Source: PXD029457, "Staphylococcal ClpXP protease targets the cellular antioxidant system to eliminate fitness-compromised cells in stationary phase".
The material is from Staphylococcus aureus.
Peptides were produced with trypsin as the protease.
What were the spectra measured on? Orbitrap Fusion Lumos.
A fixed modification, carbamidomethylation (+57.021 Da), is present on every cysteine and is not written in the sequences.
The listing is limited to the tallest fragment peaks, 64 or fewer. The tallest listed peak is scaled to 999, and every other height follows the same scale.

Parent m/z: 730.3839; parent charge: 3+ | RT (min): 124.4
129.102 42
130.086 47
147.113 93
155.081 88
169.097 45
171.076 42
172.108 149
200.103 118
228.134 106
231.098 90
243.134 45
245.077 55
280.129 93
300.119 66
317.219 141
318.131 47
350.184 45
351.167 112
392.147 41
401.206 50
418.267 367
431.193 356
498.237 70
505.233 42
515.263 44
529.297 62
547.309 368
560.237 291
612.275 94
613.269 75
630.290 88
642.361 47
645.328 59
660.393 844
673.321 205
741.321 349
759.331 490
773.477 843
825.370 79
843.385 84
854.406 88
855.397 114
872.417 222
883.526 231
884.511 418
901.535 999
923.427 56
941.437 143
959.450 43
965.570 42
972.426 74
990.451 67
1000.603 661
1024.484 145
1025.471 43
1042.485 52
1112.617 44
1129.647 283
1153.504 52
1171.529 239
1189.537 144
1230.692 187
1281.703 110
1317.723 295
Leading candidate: QAPAFDELSTEVQILETGIK (99%)
Mass error: +1.6 ppm | Matched intensity: 89% | Bonds covered: 15 of 19 | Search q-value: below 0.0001 | Protein's organism: Staphylococcus aureus | Order not fixed by the main ion series: Q1-A2, P3-F5, G18-I19
Annotation:
901.535  y(8)
660.393  y(6)
773.477  y(7)
1000.603  y(9)
759.331  b(7)
884.511  y(8)-NH3
547.309  y(5)
418.267  y(4)
431.193  int(PAFD)
741.321  b(7)-H2O
1317.723  y(12)
560.237  int(PAFDE)
1129.647  y(10)
1171.529  b(11)-H2O
883.526  y(8)-H2O
872.417  b(8)
673.321  int(PAFDEL)
1230.692  y(11)
172.108  a(2)
1189.537  b(11)
941.437  b(9)-H2O
317.219  y(3)
200.103  b(2)
351.167  b(4)-NH3
228.134  int(VQ)
612.275  b(6)-H2O
280.129  b(3)-NH3
147.113  y(1)
231.098  int(TE)
854.406  b(8)-H2O
630.290  b(6)
498.237  b(5)-NH3
300.119  int(STE-H2O)
529.297  y(5)-H2O
245.077  int(DE)
1042.485  b(10)-H2O
401.206  int(LETG)
130.086  y(1)-NH3
318.131  int(STE)
350.184  b(4)-H2O
243.134  int(EL)
169.097  int(AP)
515.263  b(5)
1112.617  y(10)-NH3
959.450  b(9)
505.233  int(FDEL)
129.102  y(1)-H2O
392.147  int(FDE)